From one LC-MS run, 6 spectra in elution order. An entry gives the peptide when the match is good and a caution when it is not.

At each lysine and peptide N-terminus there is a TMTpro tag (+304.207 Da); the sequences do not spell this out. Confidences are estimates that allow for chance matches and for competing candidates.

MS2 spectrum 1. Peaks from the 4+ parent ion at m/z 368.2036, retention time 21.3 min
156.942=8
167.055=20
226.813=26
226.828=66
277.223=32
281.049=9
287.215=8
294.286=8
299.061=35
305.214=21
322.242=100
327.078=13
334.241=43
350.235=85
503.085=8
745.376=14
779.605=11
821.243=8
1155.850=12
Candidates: unknown
Observed mass: 1468.785 Da

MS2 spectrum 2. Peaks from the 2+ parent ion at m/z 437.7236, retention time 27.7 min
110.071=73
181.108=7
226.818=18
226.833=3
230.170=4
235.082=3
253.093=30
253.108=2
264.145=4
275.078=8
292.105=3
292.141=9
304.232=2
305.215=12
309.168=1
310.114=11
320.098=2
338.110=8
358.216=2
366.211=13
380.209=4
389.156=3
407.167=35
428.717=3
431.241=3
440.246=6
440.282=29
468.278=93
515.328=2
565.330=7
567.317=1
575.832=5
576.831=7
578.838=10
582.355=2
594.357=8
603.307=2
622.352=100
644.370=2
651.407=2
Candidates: none found
Observed mass: 873.433 Da

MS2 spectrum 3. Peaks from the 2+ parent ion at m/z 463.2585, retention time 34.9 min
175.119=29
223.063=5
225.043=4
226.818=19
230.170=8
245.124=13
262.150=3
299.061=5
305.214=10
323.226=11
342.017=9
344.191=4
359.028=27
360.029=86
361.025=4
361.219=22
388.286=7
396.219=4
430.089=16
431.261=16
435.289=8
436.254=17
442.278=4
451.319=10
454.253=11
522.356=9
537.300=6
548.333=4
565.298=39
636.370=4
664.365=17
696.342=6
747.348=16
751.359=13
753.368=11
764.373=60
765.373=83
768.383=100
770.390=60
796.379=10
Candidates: unidentified
Observed mass: 924.502 Da

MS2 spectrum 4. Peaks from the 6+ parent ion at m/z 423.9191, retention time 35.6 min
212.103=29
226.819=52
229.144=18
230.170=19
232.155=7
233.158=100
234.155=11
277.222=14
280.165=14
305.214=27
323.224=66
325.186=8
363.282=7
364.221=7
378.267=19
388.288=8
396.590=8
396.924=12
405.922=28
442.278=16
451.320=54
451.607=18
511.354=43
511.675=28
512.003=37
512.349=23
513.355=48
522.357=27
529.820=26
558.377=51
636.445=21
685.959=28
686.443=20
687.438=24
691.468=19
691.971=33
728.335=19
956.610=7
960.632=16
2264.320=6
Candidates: no reliable match
Observed mass: 2537.471 Da

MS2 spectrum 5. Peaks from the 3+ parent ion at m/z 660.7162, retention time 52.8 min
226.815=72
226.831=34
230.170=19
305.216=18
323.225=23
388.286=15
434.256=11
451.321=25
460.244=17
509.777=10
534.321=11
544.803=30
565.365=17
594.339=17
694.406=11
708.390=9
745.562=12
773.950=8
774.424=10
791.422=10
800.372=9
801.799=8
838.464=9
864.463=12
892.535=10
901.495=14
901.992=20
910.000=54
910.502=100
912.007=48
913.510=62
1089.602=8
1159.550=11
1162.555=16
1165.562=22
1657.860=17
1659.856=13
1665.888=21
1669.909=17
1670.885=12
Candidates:
  ELNGRVDVVENK	85%
Backbone bonds with an ion: 6 of 11
Observed mass: 1979.127 Da
Ions assigned:
b7++: 544.80
y1: 451.32
whole tag: 305.22
y2: 565.37
b8++: 594.34
y3: 694.41
b1: 434.26
y5: 892.54
b10++: 708.39
y11++: 773.95
y7-NH3: 1089.60

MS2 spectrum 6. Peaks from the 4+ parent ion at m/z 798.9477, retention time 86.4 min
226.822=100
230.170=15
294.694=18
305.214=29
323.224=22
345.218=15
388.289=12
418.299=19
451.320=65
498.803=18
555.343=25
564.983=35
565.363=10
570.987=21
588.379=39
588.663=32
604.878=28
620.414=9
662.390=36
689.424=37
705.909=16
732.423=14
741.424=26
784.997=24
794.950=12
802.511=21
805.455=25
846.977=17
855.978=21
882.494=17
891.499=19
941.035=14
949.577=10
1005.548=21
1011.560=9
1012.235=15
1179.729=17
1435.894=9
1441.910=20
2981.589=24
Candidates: none found
Observed mass: 3191.762 Da

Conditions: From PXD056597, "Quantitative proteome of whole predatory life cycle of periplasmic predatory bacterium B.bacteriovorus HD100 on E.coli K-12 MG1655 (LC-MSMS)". The biological material was derived from Bdellovibrio bacteriovorus HD100. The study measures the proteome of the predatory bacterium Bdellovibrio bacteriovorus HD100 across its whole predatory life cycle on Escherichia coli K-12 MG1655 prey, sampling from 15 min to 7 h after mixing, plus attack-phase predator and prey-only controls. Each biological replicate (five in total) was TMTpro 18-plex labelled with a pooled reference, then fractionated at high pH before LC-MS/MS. Experimental condition: strain: HD100 and K-12 MG1655; material: cell pellet; genotype: wild type; medium: Ca/HEPES buffer. Peptides were generated by digestion with trypsin. Instrument: Orbitrap Fusion Lumos.